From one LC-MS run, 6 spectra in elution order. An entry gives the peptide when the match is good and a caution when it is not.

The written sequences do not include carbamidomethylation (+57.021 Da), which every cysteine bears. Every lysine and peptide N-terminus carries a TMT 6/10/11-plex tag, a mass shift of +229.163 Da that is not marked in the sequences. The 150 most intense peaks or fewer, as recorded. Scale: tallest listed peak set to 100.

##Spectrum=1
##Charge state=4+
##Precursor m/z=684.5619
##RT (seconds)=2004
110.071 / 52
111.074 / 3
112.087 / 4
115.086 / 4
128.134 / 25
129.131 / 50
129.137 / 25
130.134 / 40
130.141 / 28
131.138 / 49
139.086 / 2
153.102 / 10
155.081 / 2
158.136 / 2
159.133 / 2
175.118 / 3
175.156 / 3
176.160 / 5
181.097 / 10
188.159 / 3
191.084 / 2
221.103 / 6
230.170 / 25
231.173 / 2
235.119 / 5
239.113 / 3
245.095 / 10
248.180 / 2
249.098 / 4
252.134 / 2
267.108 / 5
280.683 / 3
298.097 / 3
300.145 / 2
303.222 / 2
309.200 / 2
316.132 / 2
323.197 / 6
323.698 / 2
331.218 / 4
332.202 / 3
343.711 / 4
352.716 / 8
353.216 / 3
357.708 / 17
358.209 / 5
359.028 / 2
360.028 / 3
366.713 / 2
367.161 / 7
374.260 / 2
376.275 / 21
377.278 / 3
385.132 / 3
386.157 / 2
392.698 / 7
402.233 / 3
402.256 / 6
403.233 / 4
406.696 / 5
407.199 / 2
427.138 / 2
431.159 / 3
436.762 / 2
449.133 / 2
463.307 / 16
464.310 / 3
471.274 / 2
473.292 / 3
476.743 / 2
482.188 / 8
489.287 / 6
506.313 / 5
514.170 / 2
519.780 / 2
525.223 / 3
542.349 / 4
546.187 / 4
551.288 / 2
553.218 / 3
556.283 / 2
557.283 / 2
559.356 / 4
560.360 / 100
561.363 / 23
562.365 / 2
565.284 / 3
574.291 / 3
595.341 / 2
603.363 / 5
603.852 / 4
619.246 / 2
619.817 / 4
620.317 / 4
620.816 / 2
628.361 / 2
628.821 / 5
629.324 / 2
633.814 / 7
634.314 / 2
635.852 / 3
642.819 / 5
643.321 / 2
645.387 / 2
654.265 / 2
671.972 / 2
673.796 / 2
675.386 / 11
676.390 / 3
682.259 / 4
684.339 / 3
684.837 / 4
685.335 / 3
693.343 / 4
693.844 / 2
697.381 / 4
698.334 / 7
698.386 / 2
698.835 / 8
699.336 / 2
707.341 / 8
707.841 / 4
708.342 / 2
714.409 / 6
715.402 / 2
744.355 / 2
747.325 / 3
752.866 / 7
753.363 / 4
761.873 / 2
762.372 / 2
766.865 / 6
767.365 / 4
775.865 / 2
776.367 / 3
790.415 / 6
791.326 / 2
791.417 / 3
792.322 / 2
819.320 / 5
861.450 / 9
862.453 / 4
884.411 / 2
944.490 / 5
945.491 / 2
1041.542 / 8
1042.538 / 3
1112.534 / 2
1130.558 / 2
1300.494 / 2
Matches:
1) TASRS[Phospho]PASCHEHPM[Oxidation]ADDPSK, 0.98
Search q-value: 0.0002
Protein's organism: Homo sapiens
Order taken from the database: P6-E11, H12-M14
Ion assignments: y3 560.360, imm(H) 110.071, tag reporter 129.131, tag reporter 131.138, tag reporter 130.134, tag reporter 130.141, intact tag 230.170, tag reporter 128.134, tag reporter 129.137, y3+i 561.363, y1 376.275, b5-98^2 357.708, y2 463.307, y4 675.386, PM[Oxidation] internal 245.095, y6 861.450, b11-98^2+i 698.835, y8-64 1041.542, b11-98^2 698.334, b10-98^2 633.814, b5-98 714.409, b3 489.287, y5 790.415, b4^2 323.197, b12-98^2 766.865, b2 402.256, b5^2 406.696, HE internal 267.108, y7-64 944.490, b5-98^2+i 358.209, HP internal 235.119, PM[Oxidation]ADD internal 546.187, HE-18 internal 249.098, y3-18 542.349, PASCHE internal 682.259, b1 331.218, imm(R-17) 112.087, b12-98^2+i 767.365, y6+i 862.453, PASCH internal 553.218, y2+i 464.310, PM[Oxidation]AD internal 431.159, y3^2 280.683, b9-98^2 565.284, y8-64+i 1042.538, CH internal 298.097, y5+i 791.417, imm(H)+i 111.074, HE-28 internal 239.113, y4+i 676.390, y1+i 377.278, b11^2 747.325, CHE internal 427.138, b4 645.387, b10-98^2+i 634.314, y3+2i 562.365, b11-98^2+2i 699.336, b3-18 471.274, PM[Oxidation]A internal 316.132, a2 374.260, a1 303.222, b4^2+i 323.698, b5^2+i 407.199, intact tag+i 231.173, b4-17 628.361, b10-18^2 673.796, SCHE internal 514.170, y7-64+i 945.491, M[Oxidation]ADD internal 449.133

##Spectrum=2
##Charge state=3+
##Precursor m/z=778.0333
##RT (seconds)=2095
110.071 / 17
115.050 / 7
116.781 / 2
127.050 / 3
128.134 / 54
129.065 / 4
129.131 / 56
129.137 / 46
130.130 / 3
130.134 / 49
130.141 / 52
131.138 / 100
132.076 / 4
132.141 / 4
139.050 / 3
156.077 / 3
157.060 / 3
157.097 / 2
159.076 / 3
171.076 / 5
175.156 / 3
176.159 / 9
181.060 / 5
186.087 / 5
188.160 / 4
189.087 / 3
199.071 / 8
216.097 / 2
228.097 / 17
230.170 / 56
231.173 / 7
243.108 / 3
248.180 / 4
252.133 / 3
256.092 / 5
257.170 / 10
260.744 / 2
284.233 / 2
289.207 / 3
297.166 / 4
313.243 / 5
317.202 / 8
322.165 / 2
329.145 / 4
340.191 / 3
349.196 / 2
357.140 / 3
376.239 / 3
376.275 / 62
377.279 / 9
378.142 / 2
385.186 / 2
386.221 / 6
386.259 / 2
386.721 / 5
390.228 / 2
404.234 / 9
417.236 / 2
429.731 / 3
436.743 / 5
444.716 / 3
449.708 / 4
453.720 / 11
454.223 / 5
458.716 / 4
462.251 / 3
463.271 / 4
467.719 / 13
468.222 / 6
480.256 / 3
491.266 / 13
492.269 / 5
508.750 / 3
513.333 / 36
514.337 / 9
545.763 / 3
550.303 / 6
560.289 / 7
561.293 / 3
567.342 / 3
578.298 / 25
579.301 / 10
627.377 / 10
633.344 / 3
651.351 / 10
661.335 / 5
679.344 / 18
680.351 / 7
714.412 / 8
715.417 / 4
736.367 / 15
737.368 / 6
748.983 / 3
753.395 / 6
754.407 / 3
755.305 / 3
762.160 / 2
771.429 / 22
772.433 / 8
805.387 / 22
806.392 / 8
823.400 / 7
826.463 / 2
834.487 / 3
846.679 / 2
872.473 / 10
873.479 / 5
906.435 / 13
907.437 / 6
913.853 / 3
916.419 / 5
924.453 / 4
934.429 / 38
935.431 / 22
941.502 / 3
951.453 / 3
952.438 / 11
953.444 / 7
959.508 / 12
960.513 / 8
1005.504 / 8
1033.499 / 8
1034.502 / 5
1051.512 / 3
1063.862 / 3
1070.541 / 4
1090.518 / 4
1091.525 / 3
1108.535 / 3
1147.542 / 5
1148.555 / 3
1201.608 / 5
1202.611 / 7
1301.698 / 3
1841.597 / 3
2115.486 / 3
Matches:
1) SSSSTGS[Phospho]EVGGQSTGSNHK, 0.99
Protein's organism: Homo sapiens
Order taken from the database: S7-V9, G10-Q12
Ion assignments: tag reporter 131.138, y1 376.275, tag reporter 129.131, intact tag 230.170, tag reporter 128.134, tag reporter 130.141, tag reporter 130.134, tag reporter 129.137, b8-98 934.429, y2 513.333, b4 578.298, y5 771.429, b7-98 805.387, b8-98+i 935.431, b5 679.344, imm(H) 110.071, b6 736.367, b3 491.266, y7 959.508, y6 872.473, a5 651.351, y2^2 257.170, b4+i 579.301, y3 627.377, y1+i 377.279, b2 404.234, y2+i 514.337, b1 317.202, y5+i 772.433, b9-98 1033.499, y7+i 960.513, b7-98+i 806.392, y4 714.412, b4-18 560.289, GG internal 115.050, b5+i 680.351, y10+i 1202.611, intact tag+i 231.173, b6+i 737.368, y5^2 386.221, a4 550.303, GQ internal 186.087, b11-98 1147.542, y10 1201.608, y6^2 436.743, b3+i 492.269, y5^2+i 386.721, y6+i 873.479, b5-18 661.335, ST-18 internal 171.076, b9-98+i 1034.502, tag reporter+i 132.141, y4+i 715.417, a3 463.271, b10-98 1090.518, y8-17 1070.541, b10-98+i 1091.525, tag reporter 130.130, a2 376.239, GGQ internal 243.108, a1 289.207, b11-98+i 1148.555, y7-18 941.502, b4-18+i 561.293, TG internal 159.076, y7^2 480.256, ST internal 189.087, QS internal 216.097, y4-17^2 349.196, VG internal 157.097

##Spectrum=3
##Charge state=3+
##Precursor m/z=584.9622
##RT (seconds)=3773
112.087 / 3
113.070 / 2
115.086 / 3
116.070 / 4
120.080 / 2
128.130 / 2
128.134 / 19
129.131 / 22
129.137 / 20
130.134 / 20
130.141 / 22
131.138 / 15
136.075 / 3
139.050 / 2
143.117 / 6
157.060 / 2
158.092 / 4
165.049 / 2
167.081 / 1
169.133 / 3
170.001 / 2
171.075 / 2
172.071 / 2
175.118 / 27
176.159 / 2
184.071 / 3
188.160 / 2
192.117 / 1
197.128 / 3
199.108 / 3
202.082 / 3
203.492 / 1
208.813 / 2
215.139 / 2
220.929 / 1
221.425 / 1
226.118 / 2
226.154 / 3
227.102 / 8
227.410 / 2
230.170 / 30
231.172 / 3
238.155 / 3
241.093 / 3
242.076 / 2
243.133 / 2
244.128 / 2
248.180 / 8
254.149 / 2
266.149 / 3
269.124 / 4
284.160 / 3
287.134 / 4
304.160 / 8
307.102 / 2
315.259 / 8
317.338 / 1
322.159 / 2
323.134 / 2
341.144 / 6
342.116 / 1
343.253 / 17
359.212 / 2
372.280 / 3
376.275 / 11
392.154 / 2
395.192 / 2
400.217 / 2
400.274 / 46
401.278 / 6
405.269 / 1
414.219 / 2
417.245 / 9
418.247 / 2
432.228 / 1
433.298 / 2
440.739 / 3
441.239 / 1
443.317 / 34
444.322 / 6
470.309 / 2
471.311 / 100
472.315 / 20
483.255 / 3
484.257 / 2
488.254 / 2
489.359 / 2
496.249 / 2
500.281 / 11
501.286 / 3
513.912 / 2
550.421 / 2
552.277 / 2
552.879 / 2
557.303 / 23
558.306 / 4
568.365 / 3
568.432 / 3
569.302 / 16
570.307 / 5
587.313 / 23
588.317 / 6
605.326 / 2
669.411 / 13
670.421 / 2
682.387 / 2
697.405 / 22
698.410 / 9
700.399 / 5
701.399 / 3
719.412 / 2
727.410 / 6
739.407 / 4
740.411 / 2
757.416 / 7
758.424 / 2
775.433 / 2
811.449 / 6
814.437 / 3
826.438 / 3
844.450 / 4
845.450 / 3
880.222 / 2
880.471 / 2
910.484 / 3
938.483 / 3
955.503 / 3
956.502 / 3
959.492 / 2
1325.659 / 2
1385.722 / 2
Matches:
1) LGAPENSGIST[Phospho]LER, 0.75
2) LGAPENSGIS[Phospho]TLER, 0.20
These differ only in where the modification sits.
Protein's organism: Homo sapiens
Ion assignments for the leading candidate: b3 471.311, b2 400.274, a3 443.317, intact tag 230.170, y1 175.118, y5-98 587.313, tag reporter 129.131, b5 697.405, tag reporter 130.141, tag reporter 130.134, b3+i 472.315, tag reporter 129.137, tag reporter 128.134, b1 343.253, tag reporter 131.138, a5 669.411, y4-98 500.281, y3 417.245, b5+i 698.410, PE internal 227.102, a1 315.259, y2 304.160, y7-98 757.416, y5-98+i 588.317, b6 811.449, a3+i 444.322, PEN internal 341.144, b2+i 401.278, y6-98 700.399, y1-17 158.092, y8-98 844.450, y2-17 287.134, PE-28 internal 199.108, NS-18 internal 184.071, a2 372.280, NS internal 202.082, b8-17 938.483, b8 955.503, intact tag+i 231.172, b4 568.365, y4-98+i 501.286, y8-98+i 845.450, imm(R-17) 112.087, y6-98+i 701.399, b8+i 956.502, y7-98+i 758.424, PEN-18 internal 323.134, y3+i 418.247, y3-17 400.217, GAP internal 226.118, LE internal 243.133, b7-18 880.471, a5+i 670.421, tag reporter 128.130, LE-28 internal 215.139

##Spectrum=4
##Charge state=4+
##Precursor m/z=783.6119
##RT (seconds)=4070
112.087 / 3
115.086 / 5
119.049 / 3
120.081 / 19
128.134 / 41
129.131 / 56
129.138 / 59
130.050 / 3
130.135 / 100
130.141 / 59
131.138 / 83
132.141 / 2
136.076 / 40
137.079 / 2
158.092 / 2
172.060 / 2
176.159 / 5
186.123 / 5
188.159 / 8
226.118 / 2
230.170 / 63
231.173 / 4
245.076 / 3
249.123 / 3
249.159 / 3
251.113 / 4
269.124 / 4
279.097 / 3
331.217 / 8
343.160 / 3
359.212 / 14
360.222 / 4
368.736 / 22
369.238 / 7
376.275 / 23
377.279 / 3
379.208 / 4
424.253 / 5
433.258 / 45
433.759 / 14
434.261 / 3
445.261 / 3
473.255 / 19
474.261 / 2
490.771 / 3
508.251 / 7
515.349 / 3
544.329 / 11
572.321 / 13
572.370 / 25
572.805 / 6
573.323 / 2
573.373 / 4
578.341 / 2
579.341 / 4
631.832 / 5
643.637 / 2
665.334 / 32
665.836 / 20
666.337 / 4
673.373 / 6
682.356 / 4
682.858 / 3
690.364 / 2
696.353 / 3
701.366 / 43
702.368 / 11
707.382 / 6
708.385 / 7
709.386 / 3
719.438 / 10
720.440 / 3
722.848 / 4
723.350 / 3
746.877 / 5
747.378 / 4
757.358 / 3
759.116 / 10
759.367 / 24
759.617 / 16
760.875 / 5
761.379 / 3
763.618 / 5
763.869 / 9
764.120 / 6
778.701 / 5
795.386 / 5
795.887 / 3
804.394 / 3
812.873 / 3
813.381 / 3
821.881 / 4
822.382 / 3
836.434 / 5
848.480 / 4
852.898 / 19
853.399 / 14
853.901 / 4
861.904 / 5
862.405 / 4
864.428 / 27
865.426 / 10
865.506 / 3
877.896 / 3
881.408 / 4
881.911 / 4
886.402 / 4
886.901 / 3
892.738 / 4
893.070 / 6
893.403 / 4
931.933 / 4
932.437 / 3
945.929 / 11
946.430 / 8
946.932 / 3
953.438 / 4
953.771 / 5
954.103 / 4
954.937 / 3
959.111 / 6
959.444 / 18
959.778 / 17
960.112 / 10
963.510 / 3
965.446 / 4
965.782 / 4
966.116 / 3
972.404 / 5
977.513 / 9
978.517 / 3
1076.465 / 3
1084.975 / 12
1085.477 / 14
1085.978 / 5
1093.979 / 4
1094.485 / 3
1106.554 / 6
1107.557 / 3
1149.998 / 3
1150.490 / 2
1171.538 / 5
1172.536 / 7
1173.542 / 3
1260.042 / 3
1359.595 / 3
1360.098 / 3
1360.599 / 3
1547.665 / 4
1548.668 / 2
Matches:
1) ENVEYIEREES[Phospho]DGEYDEFGRK, 0.99
Protein's organism: Homo sapiens
Order taken from the database: G13-Y15, F18-R20
Ion assignments: tag reporter 130.135, tag reporter 131.138, intact tag 230.170, tag reporter 129.138, tag reporter 130.141, tag reporter 129.131, y5^2 433.258, b4 701.366, tag reporter 128.134, imm(Y) 136.076, y9^2 665.334, b5 864.428, y3-17 572.370, prec-98^4+i 759.367, y1 376.275, y4^2 368.736, y9^2+i 665.836, b2 473.255, imm(F) 120.081, b12-98^2 852.898, prec-98^4+2i 759.617, y5^2+i 433.759, b16-98^2+i 1085.477, b1 359.212, b12-98^2+i 853.399, b3 572.321, b16-98^2 1084.975, a3 544.329, b14-98^2 945.929, b4+i 702.368, y4-17 719.438, prec-98^4 759.116, b5+i 865.426, b6 977.513, b14-98^2+i 946.430, a1 331.217, y4^2+i 369.238, b7 1106.554, a4 673.373, a5 836.434, y5-18^2 424.253, b16-98^2+2i 1085.978, b8^2 631.832, b10^2 760.875, b11-98^2 795.386, y4-17^2 360.222, y12-98^2 821.881, b12-98^2+2i 853.901, y9^2+2i 666.337, b13-98^2 881.408, y3-17+i 573.373, intact tag+i 231.173, y5-17 848.480, y10^2 722.848, b13-98^2+i 881.911, y13-98^2 886.402, y11-98^2 757.358, y13-98^2+i 886.901, imm(R-17) 112.087, b6+i 978.517, YD internal 279.097, b11-98^2+i 795.887, b10^2+i 761.379, y2-17 515.349, y6^2 490.771, y4-17+i 720.440, DE internal 245.076, y5 865.506, b9^2 696.353, y12-98^2+i 822.382, b14-98^2+2i 946.932, y5^2+2i 434.261, a2 445.261, NVE internal 343.160, y6-17 963.510, b7+i 1107.557, y1+i 377.279, y10^2+i 723.350, tag reporter+i 132.141, b3+i 573.323, imm(Y)+i 137.079, b2+i 474.261

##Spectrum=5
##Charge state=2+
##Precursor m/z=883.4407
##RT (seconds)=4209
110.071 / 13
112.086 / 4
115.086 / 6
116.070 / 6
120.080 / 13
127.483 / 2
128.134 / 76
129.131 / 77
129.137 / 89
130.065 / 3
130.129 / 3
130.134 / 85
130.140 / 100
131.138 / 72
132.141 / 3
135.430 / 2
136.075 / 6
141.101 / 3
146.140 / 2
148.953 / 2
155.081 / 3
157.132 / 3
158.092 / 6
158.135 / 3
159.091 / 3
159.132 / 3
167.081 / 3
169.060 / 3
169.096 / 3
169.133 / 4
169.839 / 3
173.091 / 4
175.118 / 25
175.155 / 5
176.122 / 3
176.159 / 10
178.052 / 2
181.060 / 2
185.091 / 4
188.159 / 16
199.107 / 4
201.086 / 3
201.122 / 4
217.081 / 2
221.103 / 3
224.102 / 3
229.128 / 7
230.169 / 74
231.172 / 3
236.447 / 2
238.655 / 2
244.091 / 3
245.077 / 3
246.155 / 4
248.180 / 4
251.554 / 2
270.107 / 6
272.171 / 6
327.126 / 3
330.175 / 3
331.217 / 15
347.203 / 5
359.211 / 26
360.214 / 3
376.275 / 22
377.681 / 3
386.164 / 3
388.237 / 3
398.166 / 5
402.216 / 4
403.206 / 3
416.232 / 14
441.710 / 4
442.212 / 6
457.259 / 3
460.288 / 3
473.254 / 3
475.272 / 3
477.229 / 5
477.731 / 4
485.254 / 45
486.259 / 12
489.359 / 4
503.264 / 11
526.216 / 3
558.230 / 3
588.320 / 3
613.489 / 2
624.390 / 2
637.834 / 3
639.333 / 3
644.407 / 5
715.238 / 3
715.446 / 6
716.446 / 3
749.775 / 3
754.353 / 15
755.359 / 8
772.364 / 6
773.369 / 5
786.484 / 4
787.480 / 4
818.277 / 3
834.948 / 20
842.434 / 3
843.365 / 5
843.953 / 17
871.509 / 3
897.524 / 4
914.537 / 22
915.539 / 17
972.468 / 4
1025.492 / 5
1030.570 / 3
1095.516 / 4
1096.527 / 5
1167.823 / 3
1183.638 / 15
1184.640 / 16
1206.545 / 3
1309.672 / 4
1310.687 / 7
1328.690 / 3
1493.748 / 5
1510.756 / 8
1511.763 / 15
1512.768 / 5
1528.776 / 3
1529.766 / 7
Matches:
1) EGS[Phospho]PGDQAAALLTAR, 0.99
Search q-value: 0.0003
Protein's organism: Homo sapiens
Order taken from the database: P4-D6, A10-L11
Ion assignments: tag reporter 130.140, tag reporter 129.137, tag reporter 130.134, tag reporter 129.131, tag reporter 128.134, intact tag 230.169, tag reporter 131.138, b3-98 485.254, b1 359.211, y1 175.118, y9 914.537, y9+i 915.539, y12+i 1184.640, y12 1183.638, b6-98 754.353, a1 331.217, b2 416.232, b3-98+i 486.259, b6-98+i 755.359, y2-17 229.128, y1-17 158.092, PGD internal 270.107, y7 715.446, y3 347.203, PGDQ internal 398.166, y6 644.407, b10-98+i 1096.527, imm(R-17) 112.086, b10-98 1095.516, y2 246.155, y8 786.484, y14-98 1309.672, y8+i 787.480, b5-98 639.333, tag reporter 130.129, a2 388.237, b1+i 360.214, intact tag+i 231.172, y4 460.288, tag reporter+i 132.141, y7+i 716.446, y1+i 176.122, y3-17 330.175, DQAA internal 386.164

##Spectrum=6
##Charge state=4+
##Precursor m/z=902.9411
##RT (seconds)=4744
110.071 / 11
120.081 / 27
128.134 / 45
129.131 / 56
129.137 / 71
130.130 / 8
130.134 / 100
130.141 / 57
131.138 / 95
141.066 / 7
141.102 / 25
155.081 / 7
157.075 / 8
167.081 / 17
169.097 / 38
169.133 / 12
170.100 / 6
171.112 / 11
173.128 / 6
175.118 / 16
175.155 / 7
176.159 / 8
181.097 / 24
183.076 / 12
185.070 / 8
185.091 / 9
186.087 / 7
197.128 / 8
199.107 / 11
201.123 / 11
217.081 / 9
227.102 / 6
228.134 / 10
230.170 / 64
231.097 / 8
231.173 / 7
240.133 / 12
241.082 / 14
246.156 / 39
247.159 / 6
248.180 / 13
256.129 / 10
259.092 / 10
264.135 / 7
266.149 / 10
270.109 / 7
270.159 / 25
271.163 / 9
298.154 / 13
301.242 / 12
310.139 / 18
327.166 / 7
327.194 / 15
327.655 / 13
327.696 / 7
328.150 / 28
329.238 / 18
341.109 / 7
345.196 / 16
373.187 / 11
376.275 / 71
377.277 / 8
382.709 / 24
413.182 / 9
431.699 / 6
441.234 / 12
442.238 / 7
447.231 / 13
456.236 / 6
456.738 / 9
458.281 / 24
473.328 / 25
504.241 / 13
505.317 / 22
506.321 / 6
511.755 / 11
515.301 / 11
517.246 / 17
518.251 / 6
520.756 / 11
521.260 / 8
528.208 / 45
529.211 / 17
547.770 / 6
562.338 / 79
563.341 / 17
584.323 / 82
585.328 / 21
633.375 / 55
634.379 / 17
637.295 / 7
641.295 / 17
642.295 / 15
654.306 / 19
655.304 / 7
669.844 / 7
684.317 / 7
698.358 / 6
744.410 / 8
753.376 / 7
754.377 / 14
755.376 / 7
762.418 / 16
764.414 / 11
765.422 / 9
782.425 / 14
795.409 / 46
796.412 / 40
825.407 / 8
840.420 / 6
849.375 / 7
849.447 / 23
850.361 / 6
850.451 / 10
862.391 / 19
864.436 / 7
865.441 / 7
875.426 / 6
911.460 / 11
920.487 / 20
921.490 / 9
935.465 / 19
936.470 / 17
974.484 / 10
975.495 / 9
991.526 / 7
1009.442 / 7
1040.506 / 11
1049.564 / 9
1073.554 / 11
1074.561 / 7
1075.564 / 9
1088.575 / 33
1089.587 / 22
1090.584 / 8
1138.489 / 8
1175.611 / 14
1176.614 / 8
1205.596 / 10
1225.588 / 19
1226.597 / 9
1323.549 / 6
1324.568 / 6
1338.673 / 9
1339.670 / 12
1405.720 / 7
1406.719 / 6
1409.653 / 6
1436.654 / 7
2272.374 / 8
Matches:
1) VEGS[Phospho]PTEEANLPTELQDNSLSPAASEAGEK, 0.98
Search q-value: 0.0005
Protein's organism: Homo sapiens
Order taken from the database: S4-E7, A9-L11, P12-L20
Ion assignments: tag reporter 130.134, tag reporter 131.138, b4-98 584.323, y3 562.338, y1 376.275, tag reporter 129.137, intact tag 230.170, tag reporter 130.141, tag reporter 129.131, y4 633.375, tag reporter 128.134, y9 1088.575, PTE internal 328.150, b2 458.281, y6 849.447, y2 505.317, y9+i 1089.587, b4-98+i 585.328, y7 920.487, b6-18 862.391, b10-98 1225.588, b1 329.238, PTE-18 internal 310.139, y4+i 634.379, y3+i 563.341, y5 762.418, y10 1175.611, b6-98 782.425, PAA internal 240.133, b11-98+i 1339.670, a1 301.242, LPTE internal 441.234, b7-98 911.460, b8-98 1040.506, b3 515.301, SPA internal 256.129, y6+i 850.451, y7+i 921.490, b11-98 1338.673, b10-98+i 1226.597, y5-18 744.410, b8 1138.489, y10+i 1176.614, tag reporter 130.130, y9+2i 1090.584, y1+i 377.277, y8 991.526, PTELQD internal 684.317, SPAA internal 327.166, LPTE internal+i 442.238, intact tag+i 231.173, b7 1009.442, b11 1436.654, y2+i 506.321

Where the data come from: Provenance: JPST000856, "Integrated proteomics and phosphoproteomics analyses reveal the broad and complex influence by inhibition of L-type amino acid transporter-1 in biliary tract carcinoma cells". The sample was sourced from Homo sapiens. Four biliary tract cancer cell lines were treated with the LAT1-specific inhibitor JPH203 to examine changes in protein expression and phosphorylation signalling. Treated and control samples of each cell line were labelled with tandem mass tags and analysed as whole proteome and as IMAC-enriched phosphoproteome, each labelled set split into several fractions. Sample details: strain: KKU-100; material: biliary tract cancer cells; extract: IMAC phosphopeptide enrichment. Protein cleavage by trypsin. Acquired on Q Exactive.